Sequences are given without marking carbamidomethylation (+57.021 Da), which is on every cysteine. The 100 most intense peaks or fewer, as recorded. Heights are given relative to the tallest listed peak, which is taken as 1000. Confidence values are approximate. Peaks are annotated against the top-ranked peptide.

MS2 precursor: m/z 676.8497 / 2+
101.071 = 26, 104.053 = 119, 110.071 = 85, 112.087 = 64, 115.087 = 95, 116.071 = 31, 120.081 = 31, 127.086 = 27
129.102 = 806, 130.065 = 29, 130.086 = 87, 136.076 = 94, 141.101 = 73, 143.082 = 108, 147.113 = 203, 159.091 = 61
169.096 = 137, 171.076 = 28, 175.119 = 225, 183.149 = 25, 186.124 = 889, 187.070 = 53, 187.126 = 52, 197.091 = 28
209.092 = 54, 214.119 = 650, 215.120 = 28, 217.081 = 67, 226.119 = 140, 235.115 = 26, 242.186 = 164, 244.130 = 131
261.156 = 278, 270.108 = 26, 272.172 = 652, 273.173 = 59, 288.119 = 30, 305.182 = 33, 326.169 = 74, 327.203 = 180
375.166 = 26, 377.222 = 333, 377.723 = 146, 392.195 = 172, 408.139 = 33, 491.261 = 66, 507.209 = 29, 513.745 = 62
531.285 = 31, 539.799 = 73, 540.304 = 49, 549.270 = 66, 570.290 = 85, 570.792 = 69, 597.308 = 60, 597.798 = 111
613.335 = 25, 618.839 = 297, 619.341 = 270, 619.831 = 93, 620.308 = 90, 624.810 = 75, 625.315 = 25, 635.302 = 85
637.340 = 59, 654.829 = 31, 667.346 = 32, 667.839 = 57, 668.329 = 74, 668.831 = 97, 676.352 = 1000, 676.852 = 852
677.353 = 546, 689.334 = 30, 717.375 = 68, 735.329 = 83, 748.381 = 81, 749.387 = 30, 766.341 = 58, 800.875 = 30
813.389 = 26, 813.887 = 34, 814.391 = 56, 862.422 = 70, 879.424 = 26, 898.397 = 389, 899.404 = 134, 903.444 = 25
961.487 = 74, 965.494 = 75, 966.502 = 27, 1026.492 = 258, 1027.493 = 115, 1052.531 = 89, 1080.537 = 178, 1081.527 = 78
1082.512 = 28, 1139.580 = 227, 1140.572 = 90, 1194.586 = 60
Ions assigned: 147.113 y1 +K; 261.156 y2 +N; 392.195 y3 +M; 491.261 y4 +V; 620.308 y5 +E; 735.329 y6 +D; 898.397 y7 +Y; 1026.492 y8 +K; 513.745 y8²⁺; 1139.580 y9 +L; 570.290 y9²⁺; 619.831 y10²⁺ +V; 214.119 b2 +NV; 327.203 b3 +L; 862.422 b7; 961.487 b8 +V; 129.102 y1-H2O; 130.086 y1-NH3; 244.130 y2-NH3; 375.166 y3-NH3; 197.091 b2-NH3; 186.124 a2; 667.839 precursor-H2O²⁺; 668.329 precursor-NH3²⁺; 676.852 precursor²⁺; 242.186 internal-LK; 408.139 internal-YDE; 507.209 internal-YDEV; 104.053 M immonium; 136.076 Y immonium; 187.126 a2 isotope; 215.120 b2 isotope; 570.792 y9²⁺ isotope; 668.831 precursor-NH3²⁺ isotope; 677.353 precursor²⁺ isotope; 899.404 y7 isotope; 1027.493 y8 isotope
Peptide candidates:
  NVLKYDEVMNK, 0.99
Modified residues: none | Molecular formula: C59H97N15O19S | Error: +3.1 ppm | Backbone bonds with an ion: 10 of 10 | Protein: Protein translocase subunit SecA (secA, Q0RR55) | Protein positions: 639-649

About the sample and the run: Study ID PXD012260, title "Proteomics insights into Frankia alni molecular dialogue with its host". The sample material stems from Frankia alni ACN14a. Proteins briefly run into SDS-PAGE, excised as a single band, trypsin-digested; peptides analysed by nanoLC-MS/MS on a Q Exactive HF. Sample details: strain: ACN14a. Protein cleavage by trypsin.